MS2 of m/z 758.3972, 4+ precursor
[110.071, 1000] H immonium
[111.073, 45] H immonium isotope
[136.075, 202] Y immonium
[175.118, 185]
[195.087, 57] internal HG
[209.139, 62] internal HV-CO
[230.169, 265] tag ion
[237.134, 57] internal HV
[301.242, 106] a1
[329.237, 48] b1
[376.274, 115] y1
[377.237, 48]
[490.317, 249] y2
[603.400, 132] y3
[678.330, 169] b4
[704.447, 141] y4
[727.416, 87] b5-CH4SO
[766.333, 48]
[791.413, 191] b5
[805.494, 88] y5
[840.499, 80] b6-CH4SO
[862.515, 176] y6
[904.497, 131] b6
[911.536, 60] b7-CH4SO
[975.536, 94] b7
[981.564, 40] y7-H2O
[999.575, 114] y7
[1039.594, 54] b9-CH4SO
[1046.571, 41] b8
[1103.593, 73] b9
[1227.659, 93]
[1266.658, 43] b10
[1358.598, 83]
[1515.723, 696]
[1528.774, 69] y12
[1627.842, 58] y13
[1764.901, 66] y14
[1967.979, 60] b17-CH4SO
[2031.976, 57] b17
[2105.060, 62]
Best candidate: [TMT6plex]-VM[Oxidation]SDILAAGYHVDADLDHGTTLNK[TMT6plex]
Confidence: 99%
Elemental formula: C126[13C]8H214N32[15N]2O43S
Bond coverage: 17 of 23
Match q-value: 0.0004
From protein: threonine--tRNA ligase (NEMVEDRAFT_v1g219591, A7SYN6)
Protein's organism: Nematostella vectensis
Order not fixed by the main ion series: M2-D4, D13-D17

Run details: Source species: Nematostella vectensis. Experimental condition: material: decellularized mesoglea (extracellular matrix). Cleaved with trypsin. The mass spectrometer was Q Exactive.